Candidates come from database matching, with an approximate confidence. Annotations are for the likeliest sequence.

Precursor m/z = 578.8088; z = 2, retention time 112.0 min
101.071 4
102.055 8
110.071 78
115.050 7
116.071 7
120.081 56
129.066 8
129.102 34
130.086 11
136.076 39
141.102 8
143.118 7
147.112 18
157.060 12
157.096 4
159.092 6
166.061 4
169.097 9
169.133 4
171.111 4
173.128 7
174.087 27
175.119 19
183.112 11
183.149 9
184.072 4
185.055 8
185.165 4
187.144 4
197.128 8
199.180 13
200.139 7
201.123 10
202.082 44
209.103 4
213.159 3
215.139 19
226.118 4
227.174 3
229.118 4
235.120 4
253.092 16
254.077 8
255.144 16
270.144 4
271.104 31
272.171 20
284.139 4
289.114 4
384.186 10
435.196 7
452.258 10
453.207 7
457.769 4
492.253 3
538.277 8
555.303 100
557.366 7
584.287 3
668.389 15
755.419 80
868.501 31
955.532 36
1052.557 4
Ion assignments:
ion	m/z
y1	175.119
y2	272.171
y4	555.303
y5	668.389
y6	755.419
y7	868.501
y8	955.532
b2	202.082
b3	289.114
y2-NH3	255.144
y4-NH3	538.277
b2-H2O	184.072
b2-NH3	185.055
b3-H2O	271.104
b4-H2O	384.186
a2	174.087
SI-CO internal	173.128
SI-H2O internal	183.112
SI internal	201.123
PW internal	284.139
Imm-W	159.092
Possible peptides:
1. NSSISIPWPR: 99%
Formula: C52H81N15O15; Calculated mass: 1155.6037 Da; Precursor mass error: -0.5 ppm; Explained intensity: 50%; Cleavages seen: 7 of 9; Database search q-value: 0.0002; Order not fixed by the main ion series: N1-S2, P7-W8

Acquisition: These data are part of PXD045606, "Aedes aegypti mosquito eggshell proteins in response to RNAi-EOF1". Organism: Aedes aegypti aegypti. Conditions of this sample: material: eggshell from mature ovarian follicles; extract: 6 M guanidine hydrochloride extraction, gel band; time: 4 days after blood meal. The proteins were cleaved with trypsin. The spectra were recorded on Q Exactive Plus.